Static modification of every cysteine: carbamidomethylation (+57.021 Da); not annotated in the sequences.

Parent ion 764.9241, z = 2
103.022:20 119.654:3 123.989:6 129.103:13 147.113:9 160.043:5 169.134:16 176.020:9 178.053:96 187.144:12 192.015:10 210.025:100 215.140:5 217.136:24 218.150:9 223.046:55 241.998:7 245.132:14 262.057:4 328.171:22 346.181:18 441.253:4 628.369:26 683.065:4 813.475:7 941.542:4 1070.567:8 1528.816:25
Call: LMTIEQGKPLAEAK - 0.99
PTMs: none
Theoretical neutral mass: 1527.8331 Da
Explained intensity: 30%
Precursor neutral mass: 1527.834 Da
Order taken from the database: L1-M2, G7-K8, P9-E12
Interpreted peaks:
- y1-H2O, 129.103
- y1, 147.113
- a2, 217.136
- y2, 218.150
- b2, 245.132
- b3-H2O, 328.171
- b3, 346.181
- b4-H2O, 441.253
- y6, 628.369
- y8, 813.475
- y9, 941.542
- y10, 1070.567

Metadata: Digestion: trypsin. Mass spectrometer used: Orbitrap Fusion. Multiply charged fragments may be listed at their singly charged m/z, since the data were charge-deconvoluted.